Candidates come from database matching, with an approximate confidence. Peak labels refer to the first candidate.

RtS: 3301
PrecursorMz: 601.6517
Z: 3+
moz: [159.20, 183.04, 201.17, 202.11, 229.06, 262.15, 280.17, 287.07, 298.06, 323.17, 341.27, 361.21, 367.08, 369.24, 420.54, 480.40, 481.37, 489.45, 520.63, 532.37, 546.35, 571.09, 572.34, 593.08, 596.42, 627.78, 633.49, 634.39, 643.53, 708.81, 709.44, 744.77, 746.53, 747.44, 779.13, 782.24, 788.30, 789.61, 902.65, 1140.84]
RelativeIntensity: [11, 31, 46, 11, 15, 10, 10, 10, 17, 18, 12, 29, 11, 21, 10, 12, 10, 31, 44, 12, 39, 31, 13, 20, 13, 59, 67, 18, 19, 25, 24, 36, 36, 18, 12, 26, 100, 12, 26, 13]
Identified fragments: a2 = 201.17, b2 = 229.06, y2 = 262.15, y3 = 361.21, b4-18 = 369.24, y5 = 489.45, y11^2 = 520.63, b5-18 = 532.37, y6 = 546.35, y12^2 = 571.09, y13^2 = 627.78, y7 = 633.49, y7 iso1 = 634.39, y14^2 = 708.81, y15^2 = 744.77, y8 = 746.53, y8 iso1 = 747.44, y16-18^2 = 779.13, y16^2 = 788.30, y10 = 902.65, y12 = 1140.84
Ranked matches: {"EVSAYITHGVLSGGAVSR": "confident"}
PTMs: none; Chemical formula: C78H127N23O26; Calculated monoisotopic mass: 1801.9323 Da; Mass error: +0.6 ppm; Bond coverage: 13 of 17; Protein match: Ribose-phosphate pyrophosphokinase (prs, A0A1S1P580); Organism: Methylorubrum extorquens; Residues whose order the peaks leave open: E1-V2, G9-V10, G14-A15, S17-R18

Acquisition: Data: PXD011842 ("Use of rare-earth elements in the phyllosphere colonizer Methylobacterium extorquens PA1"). The sample comes from Methylorubrum extorquens PA1. Recorded for this sample: strain: PA1; material: bacterial cells. Peptides were produced with trypsin as the protease. Acquisition: HCD on Orbitrap Fusion. Fragment masses are of low resolution, good to about 0.5 m/z.